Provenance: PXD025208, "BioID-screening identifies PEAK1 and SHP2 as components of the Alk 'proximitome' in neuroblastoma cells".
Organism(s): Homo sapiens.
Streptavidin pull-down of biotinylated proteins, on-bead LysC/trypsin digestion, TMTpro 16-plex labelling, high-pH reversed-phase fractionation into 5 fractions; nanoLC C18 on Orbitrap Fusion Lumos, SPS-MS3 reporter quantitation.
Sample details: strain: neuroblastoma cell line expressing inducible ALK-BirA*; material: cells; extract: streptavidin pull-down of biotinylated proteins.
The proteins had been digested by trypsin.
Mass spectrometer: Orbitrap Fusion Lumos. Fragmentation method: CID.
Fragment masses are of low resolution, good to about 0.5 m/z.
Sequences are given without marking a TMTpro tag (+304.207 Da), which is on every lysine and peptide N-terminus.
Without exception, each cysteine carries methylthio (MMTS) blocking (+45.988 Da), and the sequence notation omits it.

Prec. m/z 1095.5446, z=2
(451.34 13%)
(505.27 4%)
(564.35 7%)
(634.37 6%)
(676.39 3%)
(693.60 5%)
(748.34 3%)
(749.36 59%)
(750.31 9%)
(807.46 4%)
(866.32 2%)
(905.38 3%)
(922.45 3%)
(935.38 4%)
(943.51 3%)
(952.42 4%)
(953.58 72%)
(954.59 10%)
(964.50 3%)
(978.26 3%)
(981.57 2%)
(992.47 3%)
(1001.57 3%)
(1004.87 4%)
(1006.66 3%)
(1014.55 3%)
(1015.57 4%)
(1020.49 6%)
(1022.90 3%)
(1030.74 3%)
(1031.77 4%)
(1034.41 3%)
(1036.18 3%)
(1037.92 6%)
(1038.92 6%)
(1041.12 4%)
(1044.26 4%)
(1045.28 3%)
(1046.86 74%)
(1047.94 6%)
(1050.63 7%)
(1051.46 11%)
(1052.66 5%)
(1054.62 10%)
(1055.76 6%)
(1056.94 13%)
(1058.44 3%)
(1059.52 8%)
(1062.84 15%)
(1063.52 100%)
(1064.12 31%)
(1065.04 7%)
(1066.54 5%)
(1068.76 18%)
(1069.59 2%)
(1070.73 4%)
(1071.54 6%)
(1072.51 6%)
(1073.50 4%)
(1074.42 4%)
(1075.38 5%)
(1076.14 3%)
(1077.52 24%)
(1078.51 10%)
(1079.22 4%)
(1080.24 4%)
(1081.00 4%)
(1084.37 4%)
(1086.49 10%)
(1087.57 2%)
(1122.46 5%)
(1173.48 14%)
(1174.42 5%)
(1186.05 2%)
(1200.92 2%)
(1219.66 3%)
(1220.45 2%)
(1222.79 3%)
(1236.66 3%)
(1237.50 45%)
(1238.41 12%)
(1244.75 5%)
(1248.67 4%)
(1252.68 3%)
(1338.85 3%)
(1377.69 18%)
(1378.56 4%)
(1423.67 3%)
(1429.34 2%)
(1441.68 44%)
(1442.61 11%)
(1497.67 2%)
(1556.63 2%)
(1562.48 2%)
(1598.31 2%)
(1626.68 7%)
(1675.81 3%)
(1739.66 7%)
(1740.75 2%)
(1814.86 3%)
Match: AEEDPM[Oxidation]EDPYELK, very high
Modifications: oxidation on M6 | Chemical formula: C83[13C]14H150N16[15N]4O34S | Intensity explained: 38% | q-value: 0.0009 | Measured neutral mass: 2189.075 Da | Order taken from the database: P5-E7, P9-Y10
Peak assignments:
| m/z | ion |
|---|---|
| 953.58 | y5 |
| 749.36 | b4 |
| 1237.50 | b8 |
| 1441.68 | y9 |
| 1068.76 | y6 |
| 451.34 | y1 |
| 1238.41 | b8+i |
| 1442.61 | y9+i |
| 1086.49 | precursor-H2O^2 |
| 954.59 | y5+i |
| 750.31 | b4+i |
| 1626.68 | b11 |
| 564.35 | y2 |
| 1050.63 | y6-H2O |
| 634.37 | b3 |
| 1122.46 | b7 |
| 505.27 | b2 |
| 676.39 | y3-NH3 |
| 1423.67 | y9-H2O |
| 1814.86 | y12 |
| 1497.67 | b10 |
| 1069.59 | y6+i |